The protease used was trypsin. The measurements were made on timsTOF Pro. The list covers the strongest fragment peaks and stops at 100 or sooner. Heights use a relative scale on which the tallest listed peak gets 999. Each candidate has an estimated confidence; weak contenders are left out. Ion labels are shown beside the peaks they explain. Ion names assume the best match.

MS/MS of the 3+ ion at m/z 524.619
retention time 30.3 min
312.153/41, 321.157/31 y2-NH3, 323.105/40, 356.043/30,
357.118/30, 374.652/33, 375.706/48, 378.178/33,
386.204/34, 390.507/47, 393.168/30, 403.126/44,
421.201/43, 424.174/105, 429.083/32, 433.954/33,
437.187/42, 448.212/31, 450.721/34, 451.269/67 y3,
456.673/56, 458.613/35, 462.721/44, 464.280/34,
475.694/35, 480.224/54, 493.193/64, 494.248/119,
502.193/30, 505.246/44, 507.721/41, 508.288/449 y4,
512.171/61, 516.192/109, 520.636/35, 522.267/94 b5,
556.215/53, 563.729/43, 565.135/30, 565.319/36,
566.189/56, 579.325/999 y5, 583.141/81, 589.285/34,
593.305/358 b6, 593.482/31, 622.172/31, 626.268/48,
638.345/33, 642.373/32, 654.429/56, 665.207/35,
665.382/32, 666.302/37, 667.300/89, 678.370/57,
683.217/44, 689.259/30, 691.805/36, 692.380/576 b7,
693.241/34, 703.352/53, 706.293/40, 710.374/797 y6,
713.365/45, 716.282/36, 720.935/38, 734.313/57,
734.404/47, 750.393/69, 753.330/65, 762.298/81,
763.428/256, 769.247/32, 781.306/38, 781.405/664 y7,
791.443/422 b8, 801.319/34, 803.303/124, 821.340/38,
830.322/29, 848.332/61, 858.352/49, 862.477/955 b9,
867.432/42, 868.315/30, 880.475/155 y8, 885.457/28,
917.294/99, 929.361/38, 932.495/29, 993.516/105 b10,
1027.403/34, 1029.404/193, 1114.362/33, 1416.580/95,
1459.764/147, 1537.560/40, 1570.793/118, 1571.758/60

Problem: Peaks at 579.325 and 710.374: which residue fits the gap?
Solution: Gap: 131.049 | Match: methionine (M) | Residue mass: 131.040

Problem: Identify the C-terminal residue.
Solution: Arginine, written R.

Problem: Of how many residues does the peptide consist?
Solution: It has 15 residues.

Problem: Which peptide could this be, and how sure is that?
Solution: {"IDGHVAVVAMAGLYR": "99%"}

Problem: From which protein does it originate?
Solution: Interferon-induced guanylate-binding protein 1 (AM587_10006263, A0A0W8D1T1), residues 34 to 48 (shared; other genes: 3).